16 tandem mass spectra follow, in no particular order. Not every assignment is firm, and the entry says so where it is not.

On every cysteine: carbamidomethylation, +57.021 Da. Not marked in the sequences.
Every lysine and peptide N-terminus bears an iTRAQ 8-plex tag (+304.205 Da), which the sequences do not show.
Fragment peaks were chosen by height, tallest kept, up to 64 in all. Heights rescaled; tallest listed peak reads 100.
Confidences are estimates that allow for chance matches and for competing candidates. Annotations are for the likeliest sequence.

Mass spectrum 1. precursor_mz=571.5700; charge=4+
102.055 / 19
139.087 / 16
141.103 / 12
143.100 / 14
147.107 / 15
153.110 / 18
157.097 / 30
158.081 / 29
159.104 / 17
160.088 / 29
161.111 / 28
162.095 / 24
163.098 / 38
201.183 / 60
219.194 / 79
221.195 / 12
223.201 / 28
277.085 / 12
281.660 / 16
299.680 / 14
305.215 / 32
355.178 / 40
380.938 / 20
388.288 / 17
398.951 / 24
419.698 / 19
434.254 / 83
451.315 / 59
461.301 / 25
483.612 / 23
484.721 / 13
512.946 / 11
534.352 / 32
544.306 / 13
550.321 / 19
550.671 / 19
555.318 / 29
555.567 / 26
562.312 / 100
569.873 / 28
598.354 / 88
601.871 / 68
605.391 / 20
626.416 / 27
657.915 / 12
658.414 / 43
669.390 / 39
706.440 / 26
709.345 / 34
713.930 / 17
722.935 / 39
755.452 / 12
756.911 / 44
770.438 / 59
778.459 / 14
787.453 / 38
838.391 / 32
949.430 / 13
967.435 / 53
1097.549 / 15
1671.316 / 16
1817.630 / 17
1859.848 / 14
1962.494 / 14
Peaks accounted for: 102.055 immonium E, 277.085 int M(+15.99)E, 299.680 y2^2, 305.215 whole tag, 434.254 b1, 451.315 y1, 534.352 y2-CH4SO, 544.306 b2-H2O, 555.318 p-CH4SO^4, 555.567 p-CH4SO^4 13C, 562.312 b2, 569.873 y5-CH4SO^2, 598.354 y2, 601.871 y5^2, 605.391 y3-CH4SO, 626.416 y6-CH4SO^2, 658.414 y6^2, 669.390 y3, 706.440 y4-CH4SO, 709.345 b3, 713.930 y7-H2O^2, 722.935 y7^2, 755.452 y8-CH4SO^2, 756.911 b7^2, 770.438 y4, 787.453 y8^2, 838.391 b4, 949.430 b5-H2O, 967.435 b5
Ranked matches: {"EQM(+15.99)EELKTAM(+15.99)K as its M+1 isotope": "99%"}
Elemental formula: C76[13C]21H168N23[15N]3O31S2; Monoisotopic mass: 2281.2426 Da; Matched intensity: 58%; Order taken from the database: none

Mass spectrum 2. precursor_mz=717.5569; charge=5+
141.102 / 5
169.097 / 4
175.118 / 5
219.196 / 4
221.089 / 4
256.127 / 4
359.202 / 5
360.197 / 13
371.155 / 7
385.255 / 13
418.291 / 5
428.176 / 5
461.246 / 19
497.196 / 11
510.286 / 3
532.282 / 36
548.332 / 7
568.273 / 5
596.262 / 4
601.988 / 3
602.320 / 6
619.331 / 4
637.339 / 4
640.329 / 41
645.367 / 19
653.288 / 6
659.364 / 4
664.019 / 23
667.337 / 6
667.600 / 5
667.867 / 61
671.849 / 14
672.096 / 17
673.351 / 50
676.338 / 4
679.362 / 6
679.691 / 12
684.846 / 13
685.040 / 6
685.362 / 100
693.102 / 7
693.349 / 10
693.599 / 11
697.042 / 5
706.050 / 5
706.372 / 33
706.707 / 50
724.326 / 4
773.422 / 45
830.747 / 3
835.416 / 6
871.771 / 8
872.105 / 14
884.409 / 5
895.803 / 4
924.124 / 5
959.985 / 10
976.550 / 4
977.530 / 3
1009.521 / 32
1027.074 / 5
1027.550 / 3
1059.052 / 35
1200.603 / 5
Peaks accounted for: nothing assigned
Ranked matches: not identified

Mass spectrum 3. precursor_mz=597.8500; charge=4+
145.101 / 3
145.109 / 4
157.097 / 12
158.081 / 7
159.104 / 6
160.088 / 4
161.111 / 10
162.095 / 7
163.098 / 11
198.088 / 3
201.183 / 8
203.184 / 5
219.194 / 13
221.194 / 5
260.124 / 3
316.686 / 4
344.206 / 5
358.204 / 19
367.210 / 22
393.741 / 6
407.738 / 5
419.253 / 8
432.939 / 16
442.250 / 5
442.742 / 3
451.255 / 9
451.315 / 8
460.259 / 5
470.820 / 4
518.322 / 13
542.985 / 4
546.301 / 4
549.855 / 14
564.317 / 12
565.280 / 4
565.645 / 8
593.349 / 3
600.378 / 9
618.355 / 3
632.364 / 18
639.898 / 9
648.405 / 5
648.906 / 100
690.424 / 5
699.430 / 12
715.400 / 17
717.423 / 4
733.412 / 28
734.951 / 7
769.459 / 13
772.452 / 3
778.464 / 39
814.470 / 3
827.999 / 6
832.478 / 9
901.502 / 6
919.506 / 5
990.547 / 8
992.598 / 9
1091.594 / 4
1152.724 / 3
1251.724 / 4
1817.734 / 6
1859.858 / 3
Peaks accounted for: 260.124 int SAT, 419.253 b1, 432.939 y7^3, 451.315 y1, 470.820 y3^2, 518.322 b2, 549.855 y5^2, 593.349 p-NH3^4, 600.378 y6^2, 632.364 b3, 639.898 y7-H2O^2, 648.906 y7^2, 690.424 y8-H2O^2, 699.430 y8^2, 715.400 b4-H2O, 733.412 b4, 734.951 y9^2, 769.459 y10-H2O^2, 778.464 y10^2, 814.470 b5-H2O, 827.999 y11^2, 832.478 b5, 901.502 b6-H2O, 919.506 b6, 990.547 b7, 1091.594 b8
Ranked matches: {"NVNTVSATPTGTGKK as its M+1 isotope": "99%"}
Elemental formula: C82[13C]21H179N28[15N]3O32; Monoisotopic mass: 2386.3948 Da; Matched intensity: 59%; Order taken from the database: G11-T12, G13-K14

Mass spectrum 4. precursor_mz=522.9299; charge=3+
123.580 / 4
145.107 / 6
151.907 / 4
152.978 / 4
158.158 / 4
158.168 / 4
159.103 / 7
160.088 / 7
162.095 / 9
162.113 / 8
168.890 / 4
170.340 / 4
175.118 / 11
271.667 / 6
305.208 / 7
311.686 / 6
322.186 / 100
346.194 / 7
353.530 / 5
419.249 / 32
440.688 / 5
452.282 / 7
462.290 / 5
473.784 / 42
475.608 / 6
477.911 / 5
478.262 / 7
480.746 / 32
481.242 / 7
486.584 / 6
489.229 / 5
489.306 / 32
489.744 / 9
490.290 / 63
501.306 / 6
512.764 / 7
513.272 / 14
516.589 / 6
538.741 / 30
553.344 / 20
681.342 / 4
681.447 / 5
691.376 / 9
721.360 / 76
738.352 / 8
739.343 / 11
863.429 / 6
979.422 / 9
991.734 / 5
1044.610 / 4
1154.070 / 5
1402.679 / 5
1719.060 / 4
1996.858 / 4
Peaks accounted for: nothing assigned
Ranked matches: none found

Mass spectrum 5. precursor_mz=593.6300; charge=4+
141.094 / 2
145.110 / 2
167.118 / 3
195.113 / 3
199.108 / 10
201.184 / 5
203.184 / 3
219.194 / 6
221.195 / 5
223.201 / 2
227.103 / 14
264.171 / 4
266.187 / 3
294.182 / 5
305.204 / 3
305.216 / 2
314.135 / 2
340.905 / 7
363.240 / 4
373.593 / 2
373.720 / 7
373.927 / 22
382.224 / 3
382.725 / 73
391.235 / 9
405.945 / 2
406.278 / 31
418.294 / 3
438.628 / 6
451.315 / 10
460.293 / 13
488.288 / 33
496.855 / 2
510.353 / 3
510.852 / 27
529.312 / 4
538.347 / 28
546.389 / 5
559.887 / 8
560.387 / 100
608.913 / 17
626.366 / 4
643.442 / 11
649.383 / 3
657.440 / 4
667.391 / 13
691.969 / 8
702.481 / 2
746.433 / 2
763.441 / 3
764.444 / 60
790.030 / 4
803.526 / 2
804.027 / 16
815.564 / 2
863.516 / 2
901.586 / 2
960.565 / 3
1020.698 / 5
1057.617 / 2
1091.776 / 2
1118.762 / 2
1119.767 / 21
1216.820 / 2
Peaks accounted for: 167.118 int PP-CO, 195.113 int PP, 199.108 int PE-CO, 227.103 int PE, 294.182 int VPP, 305.216 whole tag, 314.135 int PES, 373.720 y4-H2O^2, 382.725 y4^2, 391.235 int VPPP, 418.294 b1, 451.315 y1, 488.288 int PPPPV, 510.852 b4^2, 529.312 y7^2, 538.347 y2, 546.389 int LK, 560.387 b5^2, 608.913 b6^2, 626.366 y9^2, 649.383 y3-H2O, 657.440 b7^2, 667.391 y3, 702.481 int GLKV, 746.433 y4-H2O, 764.444 y4, 804.027 b10^2, 863.516 y5, 960.565 y6, 1020.698 b4, 1057.617 y7, 1091.776 a5, 1119.767 b5, 1216.820 b6
Ranked matches: {"LGLKVPPPPVPESK as its M+1 isotope": "99%"}
Elemental formula: C90[13C]21H188N25[15N]3O27; Monoisotopic mass: 2369.4814 Da; Matched intensity: 74%; Order taken from the database: G2-K4

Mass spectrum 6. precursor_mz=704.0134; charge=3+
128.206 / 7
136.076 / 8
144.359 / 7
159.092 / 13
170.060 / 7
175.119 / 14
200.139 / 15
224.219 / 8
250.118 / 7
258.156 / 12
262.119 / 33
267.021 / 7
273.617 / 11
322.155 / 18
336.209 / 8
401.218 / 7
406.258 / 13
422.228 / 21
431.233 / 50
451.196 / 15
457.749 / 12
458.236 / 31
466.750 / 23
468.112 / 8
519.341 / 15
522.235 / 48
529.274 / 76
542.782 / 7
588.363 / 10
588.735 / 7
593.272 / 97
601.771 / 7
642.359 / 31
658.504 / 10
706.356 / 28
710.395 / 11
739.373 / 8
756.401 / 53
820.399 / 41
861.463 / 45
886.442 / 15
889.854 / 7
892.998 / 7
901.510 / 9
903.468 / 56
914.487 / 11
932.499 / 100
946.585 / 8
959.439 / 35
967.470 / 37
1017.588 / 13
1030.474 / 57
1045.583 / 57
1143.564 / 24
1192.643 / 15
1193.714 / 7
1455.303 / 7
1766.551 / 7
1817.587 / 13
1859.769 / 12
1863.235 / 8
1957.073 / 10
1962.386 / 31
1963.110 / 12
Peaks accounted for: 175.119 y1, 258.156 y2-CH4SO, 262.119 int FN, 322.155 y2, 406.258 b1, 451.196 y3, 458.236 y4-CH4SO, 519.341 b2, 522.235 y4, 529.274 y5-CH4SO, 588.363 b3-H3PO4, 593.272 y5, 642.359 y6-CH4SO, 706.356 y6, 756.401 y7-CH4SO, 820.399 y7, 861.463 b6-H3PO4, 903.468 y8-CH4SO, 932.499 b7-H3PO4, 959.439 b6, 967.470 y8, 1030.474 b7, 1045.583 b8-H3PO4, 1143.564 b8, 1192.643 b9-H3PO4
Ranked matches: {"TLS(+79.97)TGDALFNLAAEM(+15.99)R": "75%", "TLST(+79.97)GDALFNLAAEM(+15.99)R": "20%"}
Positional isomers that this scan does not fully resolve.

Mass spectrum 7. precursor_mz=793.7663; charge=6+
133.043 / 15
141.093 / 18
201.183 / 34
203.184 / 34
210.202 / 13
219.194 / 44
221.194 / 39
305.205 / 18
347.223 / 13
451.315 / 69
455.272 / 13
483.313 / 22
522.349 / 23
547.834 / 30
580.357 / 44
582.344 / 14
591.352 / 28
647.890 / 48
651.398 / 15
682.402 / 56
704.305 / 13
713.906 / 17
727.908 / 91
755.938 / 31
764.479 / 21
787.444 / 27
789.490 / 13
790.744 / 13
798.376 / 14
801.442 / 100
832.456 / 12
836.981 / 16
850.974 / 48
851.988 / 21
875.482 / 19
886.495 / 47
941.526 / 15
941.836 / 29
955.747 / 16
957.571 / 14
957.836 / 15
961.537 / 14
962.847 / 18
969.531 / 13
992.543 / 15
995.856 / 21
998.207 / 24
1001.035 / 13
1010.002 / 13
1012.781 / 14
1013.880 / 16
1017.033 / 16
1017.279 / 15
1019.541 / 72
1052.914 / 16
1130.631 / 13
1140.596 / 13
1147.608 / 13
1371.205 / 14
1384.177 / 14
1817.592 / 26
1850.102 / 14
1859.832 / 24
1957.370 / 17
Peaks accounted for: 133.043 immonium C(cam), 347.223 y3^2, 451.315 y1, 483.313 b3^2, 547.834 b4^2, 580.357 y2, 582.344 b5-H2O^2, 591.352 b5^2, 647.890 b6^2, 727.908 b7^2, 764.479 y4, 801.442 b8^2, 832.456 y14^3, 850.974 b9^2, 875.482 y15^3, 886.495 b10^2, 962.847 y17^3, 995.856 y18^3, 1019.541 y19^3
Ranked matches: {"DIKESLCFVAVDFEEEM(+15.99)KKASESSALEK as its M+1 isotope": "99%"}
Elemental formula: C174[13C]35H343N48[15N]5O66S2; Monoisotopic mass: 4755.5580 Da; Matched intensity: 46%; Order taken from the database: D1-K3, D12-F13, E15-S24

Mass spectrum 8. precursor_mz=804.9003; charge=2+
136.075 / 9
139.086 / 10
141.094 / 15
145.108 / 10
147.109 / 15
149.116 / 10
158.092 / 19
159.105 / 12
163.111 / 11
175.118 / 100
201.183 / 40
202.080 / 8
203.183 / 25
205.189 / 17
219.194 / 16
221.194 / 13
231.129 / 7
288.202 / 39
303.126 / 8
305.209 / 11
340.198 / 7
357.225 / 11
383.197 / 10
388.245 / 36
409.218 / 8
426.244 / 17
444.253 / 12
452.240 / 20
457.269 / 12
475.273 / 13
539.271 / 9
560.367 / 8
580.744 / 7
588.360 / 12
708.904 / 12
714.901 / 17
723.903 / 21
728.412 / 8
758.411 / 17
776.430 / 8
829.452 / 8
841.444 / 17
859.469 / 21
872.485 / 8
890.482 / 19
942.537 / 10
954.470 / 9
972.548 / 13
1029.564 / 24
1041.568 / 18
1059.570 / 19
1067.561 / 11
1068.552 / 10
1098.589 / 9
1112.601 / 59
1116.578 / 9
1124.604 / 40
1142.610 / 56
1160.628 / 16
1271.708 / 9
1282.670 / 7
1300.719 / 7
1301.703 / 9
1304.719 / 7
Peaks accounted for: 158.092 y1-NH3, 175.118 y1, 288.202 y2, 303.126 int TSN, 305.209 whole tag, 357.225 y3-H3PO4, 444.253 y4-H3PO4, 452.240 b1, 475.273 b2-CH4SO, 539.271 b2, 588.360 b3-CH4SO, 758.411 y7-H3PO4, 776.430 b5-CH4SO, 859.469 y8-H3PO4, 890.482 b6-CH4SO, 954.470 b6, 972.548 y9-H3PO4, 1059.570 y10-H3PO4, 1067.561 b7, 1068.552 b7 13C
Ranked matches: {"M(+15.99)SITSNISS(+79.97)IR": "90%", "M(+15.99)SITSNIS(+79.97)SIR": "5%"}
Positional isomers that this scan does not fully resolve.
Elemental formula: C56[13C]7H114N18[15N]O25PS; Monoisotopic mass: 1607.7897 Da; Matched intensity: 35%; Order taken from the database: I3-N6, S8-S9

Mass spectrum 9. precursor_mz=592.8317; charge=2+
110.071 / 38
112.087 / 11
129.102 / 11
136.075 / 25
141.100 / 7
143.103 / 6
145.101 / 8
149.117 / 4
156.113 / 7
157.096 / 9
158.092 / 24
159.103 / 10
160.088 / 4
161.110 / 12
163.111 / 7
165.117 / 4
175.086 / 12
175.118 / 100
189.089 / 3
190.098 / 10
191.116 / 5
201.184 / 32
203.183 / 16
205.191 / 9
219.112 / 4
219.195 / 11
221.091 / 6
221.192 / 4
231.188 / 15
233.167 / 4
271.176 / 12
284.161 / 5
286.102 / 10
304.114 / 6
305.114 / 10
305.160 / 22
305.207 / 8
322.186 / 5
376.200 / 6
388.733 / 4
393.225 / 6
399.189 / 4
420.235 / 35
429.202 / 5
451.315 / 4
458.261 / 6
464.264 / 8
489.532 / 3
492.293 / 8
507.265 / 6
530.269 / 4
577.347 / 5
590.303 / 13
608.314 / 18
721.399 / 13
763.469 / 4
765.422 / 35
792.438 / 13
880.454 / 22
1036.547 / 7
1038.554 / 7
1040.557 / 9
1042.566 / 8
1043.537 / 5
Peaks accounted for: 112.087 immonium R-NH3, 158.092 y1-NH3, 175.118 y1, 189.089 int ST, 191.116 int AF-CO, 219.112 int AF, 305.160 y2-NH3, 305.207 whole tag, 322.186 y2, 376.200 y3-NH3, 393.225 y3, 420.235 b1, 464.264 y4, 507.265 b2, 577.347 y5, 590.303 b3-H2O, 608.314 b3, 721.399 b4, 765.422 y7, 792.438 b5
Ranked matches: {"DSTLAAFR": "99%"}
Elemental formula: C45[13C]7H85N14[15N]O16; Monoisotopic mass: 1183.6504 Da; Matched intensity: 45%; Order taken from the database: none

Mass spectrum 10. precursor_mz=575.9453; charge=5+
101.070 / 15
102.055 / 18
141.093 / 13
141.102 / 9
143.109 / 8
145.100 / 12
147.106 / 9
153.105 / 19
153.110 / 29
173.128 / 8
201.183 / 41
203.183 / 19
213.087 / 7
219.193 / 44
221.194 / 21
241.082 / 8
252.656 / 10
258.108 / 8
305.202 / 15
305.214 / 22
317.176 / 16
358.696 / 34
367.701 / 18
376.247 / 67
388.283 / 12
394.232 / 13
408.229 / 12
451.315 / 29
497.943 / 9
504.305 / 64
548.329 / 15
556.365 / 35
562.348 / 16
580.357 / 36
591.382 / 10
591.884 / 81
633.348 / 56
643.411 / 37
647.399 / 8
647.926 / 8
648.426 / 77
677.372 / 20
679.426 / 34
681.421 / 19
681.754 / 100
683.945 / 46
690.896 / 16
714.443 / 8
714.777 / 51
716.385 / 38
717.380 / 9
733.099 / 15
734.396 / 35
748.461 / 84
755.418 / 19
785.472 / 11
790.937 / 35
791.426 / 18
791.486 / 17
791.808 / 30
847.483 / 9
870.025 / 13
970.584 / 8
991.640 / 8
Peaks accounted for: 101.070 immonium Q, 102.055 immonium E, 258.108 int QE, 305.214 whole tag, 376.247 b1, 451.315 y1, 504.305 b2, 548.329 int DK, 556.365 y4^2, 562.348 y2-H2O, 580.357 y2, 591.884 y5^2, 633.348 b3, 643.411 y9^3, 647.399 int VDK, 648.426 y6^2, 677.372 int DKE, 679.426 y3, 681.754 y10^3, 683.945 y7^2, 690.896 b7^2, 714.777 y11^3, 716.385 b4-H2O, 717.380 b4-H2O 13C, 733.099 b12^3, 734.396 b4, 748.461 y8^2, 755.418 b8^2, 790.937 b9^2, 791.426 b9^2 13C, 847.483 b10^2
Ranked matches: {"AQETVDKEAIAKVEK": "99%"}
Elemental formula: C99[13C]28H219N31[15N]4O38; Monoisotopic mass: 2874.7101 Da; Matched intensity: 68%; Order taken from the database: none

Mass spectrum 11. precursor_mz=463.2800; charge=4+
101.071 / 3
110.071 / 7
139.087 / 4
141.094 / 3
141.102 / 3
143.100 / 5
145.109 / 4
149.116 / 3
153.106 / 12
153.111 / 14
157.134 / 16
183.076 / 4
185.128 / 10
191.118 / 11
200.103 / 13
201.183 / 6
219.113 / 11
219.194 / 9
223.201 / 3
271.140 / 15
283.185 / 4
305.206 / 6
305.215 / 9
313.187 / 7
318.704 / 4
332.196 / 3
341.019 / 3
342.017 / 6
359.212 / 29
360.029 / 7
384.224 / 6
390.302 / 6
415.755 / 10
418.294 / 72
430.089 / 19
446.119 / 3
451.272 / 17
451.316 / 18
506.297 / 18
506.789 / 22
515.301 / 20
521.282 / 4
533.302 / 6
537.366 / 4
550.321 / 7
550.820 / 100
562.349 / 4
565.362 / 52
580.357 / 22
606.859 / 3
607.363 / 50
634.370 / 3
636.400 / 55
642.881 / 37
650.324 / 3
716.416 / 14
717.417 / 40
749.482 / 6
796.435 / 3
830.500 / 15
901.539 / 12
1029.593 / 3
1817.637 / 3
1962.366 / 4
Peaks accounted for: 101.071 immonium Q, 110.071 immonium H, 157.134 int AI-CO, 185.128 int AI, 191.118 int FA-CO, 200.103 int AQ, 219.113 int FA, 271.140 int AQA, 305.215 whole tag, 313.187 int IAQ, 332.196 int FAI, 359.212 y3^2, 384.224 int AIAQ, 390.302 a1, 415.755 y4^2, 418.294 b1, 451.272 y5^2, 451.316 y1, 506.297 y6-H2O^2, 506.789 y6-NH3^2, 515.301 y6^2, 537.366 a2, 550.820 y7^2, 562.349 y2-H2O, 565.362 b2, 580.357 y2, 607.363 y8^2, 634.370 y9-NH3^2, 636.400 b3, 642.881 y9^2, 716.416 y10^2, 717.417 y3, 749.482 b4, 830.500 y4, 901.539 y5, 1029.593 y6
Ranked matches: {"IFAIAQALHEK as its M+1 isotope": "99%"}
Elemental formula: C72[13C]14H141N21[15N]2O21; Monoisotopic mass: 1848.1083 Da; Matched intensity: 83%; Order taken from the database: none

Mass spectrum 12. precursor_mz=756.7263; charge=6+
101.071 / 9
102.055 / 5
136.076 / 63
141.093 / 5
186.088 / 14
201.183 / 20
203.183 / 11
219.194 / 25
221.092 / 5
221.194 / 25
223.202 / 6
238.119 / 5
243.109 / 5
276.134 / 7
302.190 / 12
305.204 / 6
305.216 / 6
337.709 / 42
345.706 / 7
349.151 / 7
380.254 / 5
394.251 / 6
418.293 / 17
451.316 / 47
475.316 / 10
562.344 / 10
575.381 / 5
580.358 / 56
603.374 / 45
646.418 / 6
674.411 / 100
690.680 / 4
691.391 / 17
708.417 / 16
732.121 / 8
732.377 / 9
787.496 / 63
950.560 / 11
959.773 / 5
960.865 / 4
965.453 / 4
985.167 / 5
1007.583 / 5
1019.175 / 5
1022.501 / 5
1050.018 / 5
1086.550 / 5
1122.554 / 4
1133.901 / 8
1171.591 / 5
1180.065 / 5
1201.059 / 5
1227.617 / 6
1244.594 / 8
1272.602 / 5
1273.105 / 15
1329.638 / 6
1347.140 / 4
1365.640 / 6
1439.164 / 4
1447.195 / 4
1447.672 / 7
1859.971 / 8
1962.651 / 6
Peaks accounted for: nothing assigned
Ranked matches: no peptide assigned

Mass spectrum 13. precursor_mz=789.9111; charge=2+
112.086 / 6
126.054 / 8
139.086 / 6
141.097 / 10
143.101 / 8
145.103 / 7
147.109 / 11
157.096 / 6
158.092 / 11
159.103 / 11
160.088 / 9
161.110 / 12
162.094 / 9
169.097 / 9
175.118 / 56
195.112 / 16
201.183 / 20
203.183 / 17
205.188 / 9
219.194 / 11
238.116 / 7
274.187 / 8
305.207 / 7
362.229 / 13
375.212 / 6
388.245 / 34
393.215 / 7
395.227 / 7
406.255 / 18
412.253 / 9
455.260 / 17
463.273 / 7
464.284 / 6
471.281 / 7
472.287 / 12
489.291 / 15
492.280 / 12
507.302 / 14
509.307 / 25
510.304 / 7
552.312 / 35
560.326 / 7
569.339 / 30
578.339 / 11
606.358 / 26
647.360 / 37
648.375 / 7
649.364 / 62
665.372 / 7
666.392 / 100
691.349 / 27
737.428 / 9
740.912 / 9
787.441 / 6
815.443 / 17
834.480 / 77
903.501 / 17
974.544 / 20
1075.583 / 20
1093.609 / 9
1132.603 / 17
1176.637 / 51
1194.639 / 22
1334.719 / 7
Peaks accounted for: 112.086 immonium R-NH3, 158.092 y1-NH3, 169.097 int PA, 175.118 y1, 195.112 int PP, 274.187 y2, 305.207 whole tag, 393.215 int PPPT, 395.227 int PPTV, 406.255 b1, 455.260 y4-NH3, 472.287 y4, 489.291 b2-H2O, 492.280 int PPPTV, 507.302 b2, 552.312 y5-NH3, 560.326 b3-H2O, 569.339 y5, 578.339 b3, 647.360 b4-H3PO4, 648.375 y6-H2O, 649.364 y6-NH3, 666.392 y6, 737.428 y7, 834.480 y8, 903.501 y9-H3PO4, 974.544 y10-H3PO4, 1075.583 y11-H3PO4
Ranked matches: {"TTAS(+79.97)PAPPPTVR": "99%"}
Elemental formula: C59[13C]7H112N18[15N]O23P; Monoisotopic mass: 1577.8121 Da; Matched intensity: 58%; Order taken from the database: P9-T10

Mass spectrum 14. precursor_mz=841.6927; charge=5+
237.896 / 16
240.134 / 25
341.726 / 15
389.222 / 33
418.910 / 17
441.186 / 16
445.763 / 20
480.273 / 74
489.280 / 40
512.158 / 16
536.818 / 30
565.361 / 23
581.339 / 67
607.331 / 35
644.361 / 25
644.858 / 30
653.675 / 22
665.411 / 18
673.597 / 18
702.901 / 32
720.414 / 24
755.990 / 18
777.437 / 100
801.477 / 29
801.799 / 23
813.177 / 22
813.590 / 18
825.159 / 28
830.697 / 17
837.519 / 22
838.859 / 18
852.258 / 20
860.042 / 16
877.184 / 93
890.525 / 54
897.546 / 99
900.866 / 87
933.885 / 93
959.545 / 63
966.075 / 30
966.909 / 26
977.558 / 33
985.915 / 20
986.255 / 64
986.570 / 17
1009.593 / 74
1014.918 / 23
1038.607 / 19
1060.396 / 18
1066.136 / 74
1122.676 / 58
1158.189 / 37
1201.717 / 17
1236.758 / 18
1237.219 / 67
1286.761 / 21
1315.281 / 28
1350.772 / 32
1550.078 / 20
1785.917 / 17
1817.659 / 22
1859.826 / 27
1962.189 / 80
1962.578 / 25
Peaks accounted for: 565.361 y2, 607.331 b3, 720.414 b4, 755.990 y8^2, 777.437 b5, 801.477 y17^3, 801.799 y17^3 13C, 825.159 y18^3, 877.184 y20^3, 890.525 b6, 897.546 y11^2, 900.866 y21^3, 933.885 y22^3, 959.545 b7-H2O, 966.075 y12^2, 966.909 y23^3, 977.558 b7, 985.915 y24^3, 986.255 y24^3 13C, 1009.593 y13^2, 1014.918 y25^3, 1038.607 y26^3, 1066.136 y14^2, 1122.676 y15^2, 1158.189 y16^2, 1201.717 y17^2, 1237.219 y18^2, 1286.761 y19^2, 1315.281 y20^2, 1350.772 y21^2
Ranked matches: {"STNIGISLASGVVAGVASAIISHPADTLLSKVNK as its M+1 isotope": "99%"}
Elemental formula: C165[13C]21H320N49[15N]3O56; Monoisotopic mass: 4202.4406 Da; Matched intensity: 61%; Order taken from the database: S1-N3, P24-D26, T27-V32, N33-K34

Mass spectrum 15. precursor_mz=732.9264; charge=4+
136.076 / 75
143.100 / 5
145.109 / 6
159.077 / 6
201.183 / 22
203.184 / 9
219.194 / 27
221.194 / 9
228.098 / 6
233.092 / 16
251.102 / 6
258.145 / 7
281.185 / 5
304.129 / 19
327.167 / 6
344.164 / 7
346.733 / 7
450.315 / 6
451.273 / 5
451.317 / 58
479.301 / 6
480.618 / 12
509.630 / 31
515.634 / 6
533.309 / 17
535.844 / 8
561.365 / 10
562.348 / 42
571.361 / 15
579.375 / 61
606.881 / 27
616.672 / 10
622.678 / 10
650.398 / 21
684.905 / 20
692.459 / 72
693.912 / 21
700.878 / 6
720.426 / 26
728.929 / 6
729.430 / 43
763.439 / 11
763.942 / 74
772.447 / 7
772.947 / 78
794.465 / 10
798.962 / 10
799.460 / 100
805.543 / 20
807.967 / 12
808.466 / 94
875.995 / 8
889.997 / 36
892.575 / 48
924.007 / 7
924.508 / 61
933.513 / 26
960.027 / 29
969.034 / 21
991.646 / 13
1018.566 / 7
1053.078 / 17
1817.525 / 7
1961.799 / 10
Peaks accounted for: 136.076 immonium Y, 159.077 int AS, 233.092 int YS-H2O, 251.102 int YS, 258.145 int SAV, 346.733 y3^2, 451.317 y1, 479.301 b3^2, 535.844 b4^2, 561.365 y2-H2O, 562.348 y2-NH3, 571.361 b5^2, 579.375 y2, 606.881 b6^2, 650.398 b7^2, 684.905 b8-H2O^2, 692.459 y3, 693.912 b8^2, 720.426 b9-H2O^2, 729.430 b9^2, 763.942 b10-H2O^2, 772.947 b10^2, 799.460 b11-H2O^2, 805.543 y4, 808.466 b11^2, 889.997 b12^2, 892.575 y5, 924.508 b13-H2O^2, 933.513 b13^2, 960.027 b14-H2O^2, 969.034 b14^2, 991.646 y6, 1018.566 b15^2, 1053.078 b16-H2O^2
Ranked matches: {"KGYLAASSASAYSAVSLLQK as its M+1 isotope": "99%"}
Elemental formula: C111[13C]21H219N32[15N]3O38; Monoisotopic mass: 2926.6896 Da; Matched intensity: 79%; Order taken from the database: K1-Y3

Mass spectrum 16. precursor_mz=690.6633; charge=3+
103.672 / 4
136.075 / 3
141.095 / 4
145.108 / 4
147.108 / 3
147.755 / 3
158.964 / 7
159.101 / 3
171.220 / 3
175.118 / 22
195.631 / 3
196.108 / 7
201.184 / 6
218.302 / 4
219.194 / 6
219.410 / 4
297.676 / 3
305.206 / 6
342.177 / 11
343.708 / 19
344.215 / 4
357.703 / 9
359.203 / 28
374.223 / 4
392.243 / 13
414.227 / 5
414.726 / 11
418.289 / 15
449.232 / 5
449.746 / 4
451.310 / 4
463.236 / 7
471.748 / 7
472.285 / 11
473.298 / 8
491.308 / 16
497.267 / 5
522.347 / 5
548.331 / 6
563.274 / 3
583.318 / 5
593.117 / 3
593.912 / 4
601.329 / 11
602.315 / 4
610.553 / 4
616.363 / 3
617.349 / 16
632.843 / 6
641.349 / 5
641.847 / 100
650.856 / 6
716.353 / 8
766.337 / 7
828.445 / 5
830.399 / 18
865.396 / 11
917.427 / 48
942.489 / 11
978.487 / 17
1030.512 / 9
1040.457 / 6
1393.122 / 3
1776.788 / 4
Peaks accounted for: 175.118 y1, 305.206 whole tag, 342.177 y3-NH3, 359.203 y3, 392.243 b1, 472.285 y4, 473.298 b2-H2O, 491.308 b2, 548.331 b3, 583.318 y5-H2O, 601.329 y5, 617.349 b4-H3PO4, 716.353 y6, 828.445 b6-H3PO4, 830.399 y7, 917.427 y8, 942.489 b7-H3PO4, 1030.512 y9, 1040.457 b7
Ranked matches: {"SVGS(+79.97)PNNLSNDELPSR": "99%"}
Elemental formula: C75[13C]7H137N25[15N]O34P; Monoisotopic mass: 2068.9733 Da; Matched intensity: 42%; Order taken from the database: S4-N7, P14-S15

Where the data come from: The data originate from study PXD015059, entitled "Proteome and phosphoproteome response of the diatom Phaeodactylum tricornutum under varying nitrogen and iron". The material is from Phaeodactylum tricornutum. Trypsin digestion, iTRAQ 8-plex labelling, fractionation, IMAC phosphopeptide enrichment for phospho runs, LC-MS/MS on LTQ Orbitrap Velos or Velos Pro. Acquired on LTQ Orbitrap Velos.